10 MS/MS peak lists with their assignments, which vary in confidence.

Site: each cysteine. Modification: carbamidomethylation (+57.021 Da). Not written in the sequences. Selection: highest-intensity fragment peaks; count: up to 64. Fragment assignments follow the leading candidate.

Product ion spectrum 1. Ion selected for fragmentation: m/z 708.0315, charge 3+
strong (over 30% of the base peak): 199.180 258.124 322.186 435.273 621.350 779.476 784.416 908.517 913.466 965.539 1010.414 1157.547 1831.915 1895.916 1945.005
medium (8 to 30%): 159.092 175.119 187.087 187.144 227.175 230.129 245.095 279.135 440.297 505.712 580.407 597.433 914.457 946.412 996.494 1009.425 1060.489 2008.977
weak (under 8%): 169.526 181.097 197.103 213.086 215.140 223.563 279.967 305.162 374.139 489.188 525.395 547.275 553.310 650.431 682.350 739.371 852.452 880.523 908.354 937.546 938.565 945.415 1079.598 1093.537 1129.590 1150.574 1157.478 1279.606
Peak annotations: immonium W (159.092), y1 (175.119), a2 (199.180), b2 (227.175), int(PM(+15.99)) (245.095), y2-NH3 (305.162), y2 (322.186), int(PM(+15.99)E) (374.139), y3 (435.273), b4 (440.297), y4 (621.350), b6 (650.431), b7 (779.476), y5 (784.416), a8 (880.523), b8 (908.517), a9 (937.546), b9 (965.539), y16-NH3++ (996.494), y7 (1060.489), y8-CH4SO (1093.537), y8 (1157.547), y10-CH4SO (1279.606), y15-CH4SO (1831.915), y15 (1895.916), y16-CH4SO (1945.005), y16 (2008.977)
Top candidate: ILGRPLEEGPM(+15.99)EYWIFR - 99%

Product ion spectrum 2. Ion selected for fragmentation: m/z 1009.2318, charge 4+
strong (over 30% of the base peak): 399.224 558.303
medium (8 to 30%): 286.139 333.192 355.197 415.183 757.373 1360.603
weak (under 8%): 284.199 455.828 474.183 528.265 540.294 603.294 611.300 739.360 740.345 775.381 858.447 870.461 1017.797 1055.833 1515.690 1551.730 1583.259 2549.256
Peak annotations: b3 (284.199), int(GLD) (286.139), y2 (333.192), b4 (399.224), int(GLDE) (415.183), int(DETQ) (474.183), b5 (528.265), y4-H2O (540.294), y4 (558.303), b6-H2O (611.300), b7-H2O (739.360), b7-NH3 (740.345), b7 (757.373), y7 (858.447), b8 (870.461), y26+++ (1017.797)
Top candidate: LGLDETQILTAAQMADRLDYDSVWAM(+15.99)DHSNVPQWK - 45%; LGLDETQILTAAQM(+15.99)ADRLDYDSVWAMDHSNVPQWK - 40%

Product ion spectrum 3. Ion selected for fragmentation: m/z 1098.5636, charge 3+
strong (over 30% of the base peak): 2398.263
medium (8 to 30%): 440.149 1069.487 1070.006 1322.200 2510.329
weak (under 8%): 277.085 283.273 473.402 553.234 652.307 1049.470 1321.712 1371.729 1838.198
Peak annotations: b2 (277.085), b3 (440.149), b4 (553.234), b5 (652.307), y22 (2398.263)
Top candidate: M(+15.99)EYLVMLPGPTNVPNRVMNAMLAPVINHR - 60%

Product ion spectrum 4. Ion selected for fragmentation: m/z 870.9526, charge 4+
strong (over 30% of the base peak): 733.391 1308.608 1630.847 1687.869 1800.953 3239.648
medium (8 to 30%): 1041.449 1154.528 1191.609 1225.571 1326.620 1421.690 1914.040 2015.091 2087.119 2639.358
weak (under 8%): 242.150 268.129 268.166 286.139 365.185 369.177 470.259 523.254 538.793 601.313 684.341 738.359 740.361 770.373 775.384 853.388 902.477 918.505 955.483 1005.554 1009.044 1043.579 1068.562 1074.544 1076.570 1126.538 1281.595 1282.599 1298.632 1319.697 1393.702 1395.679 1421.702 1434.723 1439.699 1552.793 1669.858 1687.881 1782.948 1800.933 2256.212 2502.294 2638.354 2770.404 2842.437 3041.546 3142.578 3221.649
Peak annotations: b3 (242.150), int(PTS-H2O) (268.129), int(GIP) (268.166), int(PTS) (286.139), y3 (365.185), int(GPVD) (369.177), int(PTSLA) (470.259), y5 (523.254), y11++ (538.793), y7 (733.391), b16-H2O++ (775.384), y9 (918.505), b33+++ (1068.562), y11 (1076.570), y12 (1191.609), b12 (1225.571), b13 (1282.599), y13 (1319.697), b14 (1395.679), y14 (1434.723), y16 (1630.847), y17-H2O (1669.858), y17 (1687.869), y18-H2O (1782.948), y18 (1800.953), y19 (1914.040), y20 (2015.091), y23 (2256.212), y25 (2502.294), y26 (2639.358), y27 (2770.404), y30 (3041.546), y31 (3142.578), y32-H2O (3221.649), y32 (3239.648)
Top candidate: AGIPTSLAMHDMGLATIIGPVDKDASGKPLSASMK - 99%

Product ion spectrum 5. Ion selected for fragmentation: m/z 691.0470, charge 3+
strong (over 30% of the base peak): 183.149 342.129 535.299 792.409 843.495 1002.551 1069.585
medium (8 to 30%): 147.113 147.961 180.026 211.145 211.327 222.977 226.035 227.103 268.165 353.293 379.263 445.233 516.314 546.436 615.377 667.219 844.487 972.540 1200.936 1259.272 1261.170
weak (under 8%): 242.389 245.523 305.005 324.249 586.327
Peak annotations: int(PL-CO) (183.149), int(PL) (211.145), int(EP) (227.103), int(PED) (342.129), b7++ (445.233), y4 (516.314), y9++ (535.299), y5 (615.377), b6 (792.409), y7 (843.495), y8 (972.540), b8 (1002.551), y9 (1069.585)
Top candidate: IFM(+15.99)RVEPLPEDIVDLIR - 90%

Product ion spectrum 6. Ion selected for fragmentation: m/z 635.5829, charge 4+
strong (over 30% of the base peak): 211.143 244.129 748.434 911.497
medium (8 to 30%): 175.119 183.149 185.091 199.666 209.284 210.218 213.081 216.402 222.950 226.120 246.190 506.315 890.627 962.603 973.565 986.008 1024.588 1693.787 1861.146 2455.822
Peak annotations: y1 (175.119), int(PL-CO) (183.149), int(SP) (185.091), int(PL) (211.143), a3 (244.129), y4 (506.315), y6 (748.434), y7 (911.497), y16++ (986.008), y8 (1024.588)
Top candidate: DGVSPLESIKDMDKLYIEFALR - 90%

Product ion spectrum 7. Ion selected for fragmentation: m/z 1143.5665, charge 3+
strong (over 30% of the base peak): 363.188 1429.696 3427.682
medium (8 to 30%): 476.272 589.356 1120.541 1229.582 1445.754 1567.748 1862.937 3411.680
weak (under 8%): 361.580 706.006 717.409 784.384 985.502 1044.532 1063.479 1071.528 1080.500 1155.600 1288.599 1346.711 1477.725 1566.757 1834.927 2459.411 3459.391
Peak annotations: y3 (363.188), y4 (476.272), y5 (589.356), y6 (717.409), y8 (985.502), b10 (1120.541), y10 (1229.582), b12 (1346.711), y12 (1429.696), b13 (1445.754), y13 (1566.757), y13 M+1 (1567.748), a17 (1834.927), b17 (1862.937)
Top candidate: EVSEVTGRFDILVTMNAHSLDEMHQLISEK - 90%

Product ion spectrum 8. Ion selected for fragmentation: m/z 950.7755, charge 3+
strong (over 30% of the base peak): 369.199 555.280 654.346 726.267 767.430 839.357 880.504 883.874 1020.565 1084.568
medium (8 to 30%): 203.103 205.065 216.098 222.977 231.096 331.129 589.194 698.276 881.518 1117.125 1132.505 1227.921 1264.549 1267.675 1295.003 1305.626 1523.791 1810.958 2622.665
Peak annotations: int(GM(+15.99)) (205.065), b2 (216.098), b3 (331.129), y3 (369.199), y4 (555.280), y5 (654.346), a6 (698.276), b6 (726.267), y6 (767.430), b7 (839.357), y7 (880.504), b15++ (883.874), y9 (1084.568), b10 (1132.505)
Top candidate: SQDEEHIGHVMKEMDGM(+15.99)IIVWGHR - 90%

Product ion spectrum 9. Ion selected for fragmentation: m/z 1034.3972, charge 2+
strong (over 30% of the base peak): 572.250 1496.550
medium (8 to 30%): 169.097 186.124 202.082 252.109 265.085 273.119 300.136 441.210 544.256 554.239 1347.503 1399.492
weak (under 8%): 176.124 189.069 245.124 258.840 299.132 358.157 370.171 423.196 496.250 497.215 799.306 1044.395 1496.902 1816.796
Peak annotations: int(AP) (169.097), int(GM) (189.069), b3 (202.082), a4 (245.124), y2 (265.085), b4 (273.119), int(PAM) (300.136), b5 (370.171), b6-H2O (423.196), b6 (441.210), int(PPGGGM) (497.215), a7 (544.256), b7-H2O (554.239), b7 (572.250), y16 (1399.492), y17 (1496.550)
Top candidate: SGGAPAMPPGGGMGGGMGGMGMDM - 90%

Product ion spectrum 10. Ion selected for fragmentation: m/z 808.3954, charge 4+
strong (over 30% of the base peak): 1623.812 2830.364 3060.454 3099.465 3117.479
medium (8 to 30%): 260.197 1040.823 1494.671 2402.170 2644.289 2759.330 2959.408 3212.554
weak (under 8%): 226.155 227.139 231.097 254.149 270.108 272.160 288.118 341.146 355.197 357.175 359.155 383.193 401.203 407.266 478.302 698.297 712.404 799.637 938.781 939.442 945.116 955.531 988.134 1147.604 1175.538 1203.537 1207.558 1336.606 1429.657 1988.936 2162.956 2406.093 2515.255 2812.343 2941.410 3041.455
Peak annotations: int(TE) (231.097), b3-H2O (254.149), y2 (260.197), int(GTE-H2O) (270.108), b3 (272.160), int(GTE) (288.118), int(PEN) (341.146), int(DKD) (359.155), b4-H2O (383.193), b4 (401.203), y3 (407.266), y4 (478.302), b7-H2O (698.297), y6 (712.404), y8 (955.531), y14 (1623.812), y17 (1988.936), y21 (2402.170), y22 (2515.255), y23 (2644.289), y24 (2759.330), y25-H2O (2812.343), y25 (2830.364), y26-H2O (2941.410), y26 (2959.408), y27 (3060.454), y28-H2O (3099.465), y28 (3117.479)
Top candidate: IGTEADELGTRVSYDGRPENDKDYAAFLK - 99%

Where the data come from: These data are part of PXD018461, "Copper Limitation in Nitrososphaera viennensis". Sample origin: Nitrososphaera viennensis EN76. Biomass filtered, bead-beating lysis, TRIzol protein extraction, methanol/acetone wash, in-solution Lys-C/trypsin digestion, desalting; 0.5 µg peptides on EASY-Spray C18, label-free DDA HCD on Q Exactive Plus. The digesting enzyme was trypsin. The measurements were made on Q Exactive Plus. Multiply charged fragments may be listed at their singly charged m/z, since the data were charge-deconvoluted.